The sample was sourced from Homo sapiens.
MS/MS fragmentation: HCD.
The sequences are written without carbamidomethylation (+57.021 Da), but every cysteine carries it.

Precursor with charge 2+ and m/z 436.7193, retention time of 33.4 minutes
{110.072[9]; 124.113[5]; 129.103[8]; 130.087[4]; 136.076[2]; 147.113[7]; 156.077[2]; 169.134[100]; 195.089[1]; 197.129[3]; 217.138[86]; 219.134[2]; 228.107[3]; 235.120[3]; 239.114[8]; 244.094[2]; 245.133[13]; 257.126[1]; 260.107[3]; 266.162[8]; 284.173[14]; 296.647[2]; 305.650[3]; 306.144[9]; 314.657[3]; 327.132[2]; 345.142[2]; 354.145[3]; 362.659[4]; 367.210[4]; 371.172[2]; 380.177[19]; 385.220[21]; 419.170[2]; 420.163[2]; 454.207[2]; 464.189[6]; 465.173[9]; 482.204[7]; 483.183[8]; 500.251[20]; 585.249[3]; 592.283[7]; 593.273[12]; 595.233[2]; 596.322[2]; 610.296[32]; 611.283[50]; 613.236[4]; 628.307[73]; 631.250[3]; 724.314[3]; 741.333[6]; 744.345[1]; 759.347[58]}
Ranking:
  LMQDTHK - 0.99
Molecular formula: C36H61N11O12S | Calculated monoisotopic mass: 871.4222 Da | Precursor error: +2.1 ppm | Backbone bonds with an ion: 6 of 6 | Source protein: Bifunctional 3'-phosphoadenosine 5'-phosphosulfate synthase 1 (PAPSS1, O43252) | Species: Homo sapiens | Neutral mass: 871.424 Da | Residues the ladder does not order: none
Annotation: a2 at 217.138; y5 at 628.307; y6 at 759.347; y5-17 at 611.283; y5-18 at 610.296; y3 at 385.220; y4 at 500.251; y6^2+ at 380.177; y2 at 284.173; b2 at 245.133; y5-17^2+ at 306.144; imm(H) at 110.072; internal-TH at 239.114; y2-18 at 266.162; y1-18 at 129.103; y1 at 147.113; internal-QDTH at 482.204; y6-18 at 741.333; y3-18 at 367.210; y1-17 at 130.087; internal-MQ at 260.107; y5-18^2+ at 305.650; y5^2+ at 314.657; internal-QDT-18 at 327.132; internal-QD at 244.094; internal-QDT at 345.142; y6-18^2+ at 371.172